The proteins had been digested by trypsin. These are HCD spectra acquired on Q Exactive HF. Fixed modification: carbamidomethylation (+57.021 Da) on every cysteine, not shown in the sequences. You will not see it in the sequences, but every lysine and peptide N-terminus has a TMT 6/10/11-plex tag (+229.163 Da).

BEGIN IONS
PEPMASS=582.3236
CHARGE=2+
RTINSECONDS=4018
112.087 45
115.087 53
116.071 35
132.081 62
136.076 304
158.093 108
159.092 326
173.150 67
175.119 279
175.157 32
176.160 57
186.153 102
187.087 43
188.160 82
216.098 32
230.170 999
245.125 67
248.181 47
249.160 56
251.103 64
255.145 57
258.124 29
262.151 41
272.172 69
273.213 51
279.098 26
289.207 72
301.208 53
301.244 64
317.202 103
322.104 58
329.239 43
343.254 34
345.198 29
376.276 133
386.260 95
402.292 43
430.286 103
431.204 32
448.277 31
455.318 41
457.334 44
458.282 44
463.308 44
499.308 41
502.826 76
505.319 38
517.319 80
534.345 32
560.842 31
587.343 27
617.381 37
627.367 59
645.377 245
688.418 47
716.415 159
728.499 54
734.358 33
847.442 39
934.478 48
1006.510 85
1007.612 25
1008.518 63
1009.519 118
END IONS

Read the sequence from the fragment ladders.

At charge 2+, a precursor m/z of 582.3236 gives a neutral mass of 1162.633 Da.

The y series is read from the C-terminus and starts from water plus a proton (19.018):
y1 175.119: +156.101 = R
y2 262.151: +87.032 = S
y? 734.358: +472.207 = an open gap
y? 847.442: +113.084 = L/I
The last y ion falls 316.20 short of MH+, which corresponds to S with the terminal +229.16

The b series is read from the N-terminus and starts from a proton (1.007):
b1 317.202: +316.195 = S with the terminal +229.16
b2 430.286: +113.084 = L/I
b3 517.319: +87.033 = S
b4 645.377: +128.058 = Q
b5 716.415: +71.038 = A
Remaining mass between the last b ion and MH+ - H2O: 429.21 = an open gap

From b 716.415, y 262.151 and the neutral mass: 186.08 = W

Peptide: SLSQAWSR | calculated mass: 1162.630 Da. The masses do not tell L from I, so that choice is not read from the ladders.

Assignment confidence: 0.99
Fragment annotation: cleaved tag = 230.170 | imm. W = 159.092 | y1 = 175.119 | b4 = 645.377 | b5 = 716.415 | y1-NH3 = 158.093 | b1 = 317.202 | b2 = 430.286 | b3 = 517.319 | a1 = 289.207 | y2-NH3 = 245.125 | b4-H2O = 627.367 | a5 = 688.418 | imm. R-NH3 = 112.087 | a2 = 402.292 | y2 = 262.151 | b3-H2O = 499.308 | y7 = 847.442 | a4 = 617.381 | y6 = 734.358 | y3-NH3 = 431.204